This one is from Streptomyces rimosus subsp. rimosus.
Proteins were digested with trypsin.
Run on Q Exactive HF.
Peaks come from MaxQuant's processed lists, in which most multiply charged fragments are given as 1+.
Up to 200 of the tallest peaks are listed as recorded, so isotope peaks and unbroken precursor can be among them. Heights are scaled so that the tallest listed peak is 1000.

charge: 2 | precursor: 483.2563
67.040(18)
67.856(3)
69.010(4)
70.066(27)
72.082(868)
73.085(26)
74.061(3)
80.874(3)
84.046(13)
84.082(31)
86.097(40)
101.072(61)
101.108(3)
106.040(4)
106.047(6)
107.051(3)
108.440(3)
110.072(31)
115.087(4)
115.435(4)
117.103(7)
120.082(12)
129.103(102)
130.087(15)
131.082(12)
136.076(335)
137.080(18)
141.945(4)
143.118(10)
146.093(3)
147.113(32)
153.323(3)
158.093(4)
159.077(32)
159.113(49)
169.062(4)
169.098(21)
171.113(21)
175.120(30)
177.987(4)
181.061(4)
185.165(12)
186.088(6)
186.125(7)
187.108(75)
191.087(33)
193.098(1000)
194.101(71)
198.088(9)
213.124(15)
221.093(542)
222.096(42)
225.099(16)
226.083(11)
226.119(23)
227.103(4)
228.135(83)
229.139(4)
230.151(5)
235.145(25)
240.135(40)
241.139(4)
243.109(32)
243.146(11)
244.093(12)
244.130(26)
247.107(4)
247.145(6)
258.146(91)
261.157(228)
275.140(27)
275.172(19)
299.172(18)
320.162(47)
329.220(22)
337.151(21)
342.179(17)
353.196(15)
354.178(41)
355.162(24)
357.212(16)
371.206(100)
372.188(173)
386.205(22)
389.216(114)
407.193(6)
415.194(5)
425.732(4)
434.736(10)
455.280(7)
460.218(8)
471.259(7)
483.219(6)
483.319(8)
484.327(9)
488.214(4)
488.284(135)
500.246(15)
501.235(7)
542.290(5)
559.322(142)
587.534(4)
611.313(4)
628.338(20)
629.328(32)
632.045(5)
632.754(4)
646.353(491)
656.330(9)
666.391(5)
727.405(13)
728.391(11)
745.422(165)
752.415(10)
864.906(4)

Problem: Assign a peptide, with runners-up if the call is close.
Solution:
1) GYVSAVQNK, probability 0.99

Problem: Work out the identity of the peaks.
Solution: 72.08 (immonium V) | 73.09 (immonium V 13C) | 84.05 (immonium Q-NH3) | 84.08 (immonium K-NH3) | 101.07 (immonium Q) | 101.11 (immonium K) | 129.10 (y(1)-H2O) | 130.09 (y(1)-NH3) | 131.08 (internal SA-CO) | 136.08 (immonium Y) | 137.08 (immonium Y 13C) | 143.12 (internal AV-CO) | 147.11 (y(1)) | 159.08 (internal SA) | 159.11 (internal VS-CO) | 169.10 (internal VS-H2O) | 171.11 (internal AV) | 187.11 (internal VS) | 193.10 (a(2)) | 194.10 (a(2) 13C) | 221.09 (b(2)) | 222.10 (b(2) 13C) | 228.14 (internal VQ) | 229.14 (internal VQ 13C) | 240.14 (internal VSA-H2O) | 241.14 (internal VSA-H2O 13C) | 243.11 (internal QN) | 243.15 (y(2)-H2O) | 244.13 (y(2)-NH3) | 258.15 (internal VSA) | 261.16 (y(2)) | 299.17 (internal AVQ) | 320.16 (b(3)) | 342.18 (internal VQN) | 357.21 (internal VSAV) | 371.21 (y(3)-H2O) | 372.19 (y(3)-NH3) | 386.21 (internal SAVQ) | 389.22 (y(3)) | 407.19 (b(4)) | 460.22 (b(5)-H2O) | 471.26 (y(4)-NH3) | 488.28 (y(4)) | 542.29 (y(5)-NH3) | 559.32 (y(5)) | 628.34 (y(6)-H2O) | 629.33 (y(6)-NH3) | 646.35 (y(6)) | 727.41 (y(7)-H2O) | 728.39 (y(7)-NH3) | 745.42 (y(7))

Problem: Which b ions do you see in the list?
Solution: b2, b3 and b4.

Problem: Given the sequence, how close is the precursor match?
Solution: Calculation gives m/z 483.2562, hence an error of +0.3 ppm.

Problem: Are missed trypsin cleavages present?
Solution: Missed sites: 0.